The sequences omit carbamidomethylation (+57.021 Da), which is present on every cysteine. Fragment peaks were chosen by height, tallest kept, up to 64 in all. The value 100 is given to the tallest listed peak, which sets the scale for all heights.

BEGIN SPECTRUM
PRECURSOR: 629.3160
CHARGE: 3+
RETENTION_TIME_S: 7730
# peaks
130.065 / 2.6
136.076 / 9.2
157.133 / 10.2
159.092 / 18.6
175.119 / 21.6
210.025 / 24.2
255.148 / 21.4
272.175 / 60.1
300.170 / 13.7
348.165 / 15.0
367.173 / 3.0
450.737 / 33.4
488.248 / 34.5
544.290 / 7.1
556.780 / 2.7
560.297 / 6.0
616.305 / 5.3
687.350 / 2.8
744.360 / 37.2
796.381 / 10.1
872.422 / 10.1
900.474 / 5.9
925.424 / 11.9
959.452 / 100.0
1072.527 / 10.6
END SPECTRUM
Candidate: TQHFFLPDPDKTFHR (0.90)
Theoretical neutral mass: 1884.9271 Da
Precursor mass error: -0.5 ppm
Explained intensity: 15%
Backbone bonds with an ion: 5 of 14
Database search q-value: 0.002
Species: Pseudomonas putida
Order not fixed by the main ion series: T1-H3, F4-L6, P7-D8, P9-K11, T12-H14
Interpreted peaks:
| m/z | ion |
|---|---|
| 175.12 | y1 |
| 367.17 | b3 |
| 450.74 | y7++ |
| 556.78 | y9++ |
| 560.30 | y4 |
| 900.47 | y7 |

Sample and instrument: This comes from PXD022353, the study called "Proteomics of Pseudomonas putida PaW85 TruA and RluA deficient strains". In terms of species, the sample is from Pseudomonas putida KT2440. Conditions of this sample: strain: PaW85 (KT2440 isogenic); material: whole cells; genotype: wild type; medium: M9 glucose + casamino acids; time: mid-log phase. Proteolysis: trypsin. The mass spectrometer was LTQ Orbitrap XL.